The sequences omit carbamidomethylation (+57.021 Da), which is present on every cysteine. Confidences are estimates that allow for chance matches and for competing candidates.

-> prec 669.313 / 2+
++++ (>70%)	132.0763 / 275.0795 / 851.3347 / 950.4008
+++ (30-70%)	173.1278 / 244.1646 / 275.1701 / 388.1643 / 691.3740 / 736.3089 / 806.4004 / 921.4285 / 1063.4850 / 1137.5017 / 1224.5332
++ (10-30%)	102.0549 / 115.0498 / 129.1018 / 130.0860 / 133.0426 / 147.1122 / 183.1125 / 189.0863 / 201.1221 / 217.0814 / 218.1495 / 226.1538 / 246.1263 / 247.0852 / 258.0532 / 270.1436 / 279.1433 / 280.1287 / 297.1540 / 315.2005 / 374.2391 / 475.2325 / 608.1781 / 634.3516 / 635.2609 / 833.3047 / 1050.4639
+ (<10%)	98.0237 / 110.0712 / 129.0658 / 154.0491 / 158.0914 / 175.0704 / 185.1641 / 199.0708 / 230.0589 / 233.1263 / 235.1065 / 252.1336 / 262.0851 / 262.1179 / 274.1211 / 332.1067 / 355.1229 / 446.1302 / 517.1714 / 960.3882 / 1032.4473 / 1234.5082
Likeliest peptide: ISSEDDGPYVGAK [secure]
Molecular formula: C57H88N14O23
Theoretical neutral mass: 1336.6147 Da
Precursor neutral mass: 1336.611 Da
Ions assigned: E immonium = 102.05, y_1-18 = 129.10, y_1-17 = 130.09, y_1 = 147.11, a_2 = 173.13, b_2-18 = 183.11, b_2 = 201.12, y_2 = 218.15, b_3-18 = 270.14, y_3 = 275.17, internal SED = 332.11, y_4 = 374.24, y_6 = 634.35, y_7 = 691.37, y_8 = 806.40, y_9 = 921.43, y_10 = 1050.46, y_11 = 1137.50, y_12 = 1224.53
Apparently also in the isolation window: NCLVDTCCAPK [z=2] - y_2 = 244.16, b_2 = 275.08, y_3 = 315.20, b_3 = 388.16, y_4 = 475.23, y_5 = 635.26, y_6 = 736.31, y_7 = 851.33, y_8 = 950.40, y_9 = 1063.49

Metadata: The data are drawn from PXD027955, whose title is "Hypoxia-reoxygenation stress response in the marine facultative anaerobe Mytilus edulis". Biological source: Mytilus edulis. For digestion, trypsin was used. The instrument was Q Exactive.